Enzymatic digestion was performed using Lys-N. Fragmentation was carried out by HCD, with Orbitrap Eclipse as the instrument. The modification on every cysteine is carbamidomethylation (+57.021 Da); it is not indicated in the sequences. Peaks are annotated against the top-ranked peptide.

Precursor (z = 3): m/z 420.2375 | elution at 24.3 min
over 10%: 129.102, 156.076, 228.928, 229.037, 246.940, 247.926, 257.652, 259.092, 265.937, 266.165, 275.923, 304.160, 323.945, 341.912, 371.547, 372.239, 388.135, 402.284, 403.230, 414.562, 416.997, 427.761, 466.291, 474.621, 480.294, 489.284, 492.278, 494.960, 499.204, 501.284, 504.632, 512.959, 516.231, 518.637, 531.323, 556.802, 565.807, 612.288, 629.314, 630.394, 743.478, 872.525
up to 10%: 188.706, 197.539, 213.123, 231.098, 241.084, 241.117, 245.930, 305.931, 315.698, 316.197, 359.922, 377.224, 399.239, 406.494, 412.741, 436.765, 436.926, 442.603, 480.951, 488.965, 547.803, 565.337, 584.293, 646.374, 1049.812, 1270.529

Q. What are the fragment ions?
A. internal EE-CO at 231.10; internal EE-H2O at 241.08; b2-NH3 at 241.12; y4-NH3++ at 257.65; internal EE at 259.09; y4++ at 266.17; y2 at 304.16; y5++ at 315.70; y6++ at 372.24; internal EEE at 388.14; y3 at 403.23; prec-NH3+++ at 414.56; y7-H2O++ at 427.76; y7++ at 436.77; y8-H2O++ at 492.28; b4-NH3 at 499.20; y8++ at 501.28; b4 at 516.23; y4 at 531.32; y9-H2O++ at 556.80; y9++ at 565.81; b5-NH3 at 612.29; b5 at 629.31; y5 at 630.39; y6 at 743.48; y7 at 872.53

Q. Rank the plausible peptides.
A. KEEELVKVRE (prob. 0.99)